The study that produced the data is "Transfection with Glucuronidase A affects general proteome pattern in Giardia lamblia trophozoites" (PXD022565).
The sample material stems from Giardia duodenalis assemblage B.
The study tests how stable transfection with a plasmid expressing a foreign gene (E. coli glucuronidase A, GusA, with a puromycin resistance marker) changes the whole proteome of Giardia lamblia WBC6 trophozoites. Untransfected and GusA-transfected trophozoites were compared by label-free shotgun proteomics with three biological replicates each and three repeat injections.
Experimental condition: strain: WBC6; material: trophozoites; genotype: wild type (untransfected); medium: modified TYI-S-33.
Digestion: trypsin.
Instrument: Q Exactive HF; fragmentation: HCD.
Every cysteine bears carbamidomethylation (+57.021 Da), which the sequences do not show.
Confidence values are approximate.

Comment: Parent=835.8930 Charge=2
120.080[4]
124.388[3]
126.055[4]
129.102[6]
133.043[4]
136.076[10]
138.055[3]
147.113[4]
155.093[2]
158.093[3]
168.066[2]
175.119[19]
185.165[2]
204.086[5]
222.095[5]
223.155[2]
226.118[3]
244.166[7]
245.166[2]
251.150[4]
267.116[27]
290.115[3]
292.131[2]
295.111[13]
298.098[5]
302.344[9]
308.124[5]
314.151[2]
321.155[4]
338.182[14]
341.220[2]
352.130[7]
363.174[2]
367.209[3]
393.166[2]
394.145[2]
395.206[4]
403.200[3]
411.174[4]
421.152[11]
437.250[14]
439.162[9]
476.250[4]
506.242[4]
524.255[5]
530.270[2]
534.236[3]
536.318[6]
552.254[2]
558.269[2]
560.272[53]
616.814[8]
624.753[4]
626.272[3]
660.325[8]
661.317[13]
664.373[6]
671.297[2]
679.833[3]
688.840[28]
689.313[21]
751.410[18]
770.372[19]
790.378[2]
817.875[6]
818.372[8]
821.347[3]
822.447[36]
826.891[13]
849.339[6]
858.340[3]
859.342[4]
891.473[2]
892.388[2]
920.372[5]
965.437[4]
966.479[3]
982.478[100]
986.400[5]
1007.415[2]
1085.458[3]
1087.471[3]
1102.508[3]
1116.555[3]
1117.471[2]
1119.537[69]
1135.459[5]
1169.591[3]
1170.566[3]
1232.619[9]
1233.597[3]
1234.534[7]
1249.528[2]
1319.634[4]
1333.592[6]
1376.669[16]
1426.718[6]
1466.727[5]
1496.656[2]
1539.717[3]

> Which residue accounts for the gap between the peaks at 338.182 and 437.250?
The distance between the peaks is 99.068, which fits the residue mass of valine (V), 99.068.

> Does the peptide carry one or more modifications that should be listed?
No modification to report.

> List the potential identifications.
MYGSLHCASQVVYR (prob. 0.99)

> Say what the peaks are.
y1	175.119
y2	338.182
y3	437.250
y4	536.318
y5	664.373
y6	751.410
y7	822.447
y8	982.478
y9	1119.537
y9^2	560.272
y10	1232.619
y10^2	616.814
y11^2	660.325
y12	1376.669
y12^2	688.840
y13^2	770.372
b2	295.111
b3	352.130
b4	439.162
b5	552.254
b6	689.313
b7	849.339
b8	920.372
b9	1007.415
b10	1135.459
b11	1234.534
b12	1333.592
b13	1496.656
y1-17	158.093
y2-17	321.155
y9-17	1102.508
y12-18^2	679.833
b4-18	421.152
b5-18	534.236
b6-18	671.297
a2	267.116
a5	524.255
a7	821.347
precursor-18^2	826.891
int(LH-28)	223.155
int(LH)	251.150
int(YGS-18)	290.115
int(HC)	298.098
int(YGS)	308.124
int(GSLH)	395.206
imm(C(cam))	133.043
imm(Y)	136.076

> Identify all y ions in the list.
y1, y2, y3, y4, y5, y6, y7, y8, y9, y10, y11, y12 and y13.

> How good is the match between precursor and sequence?
Theory gives m/z 835.8925; the error is then +0.6 ppm.

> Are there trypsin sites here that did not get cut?
None.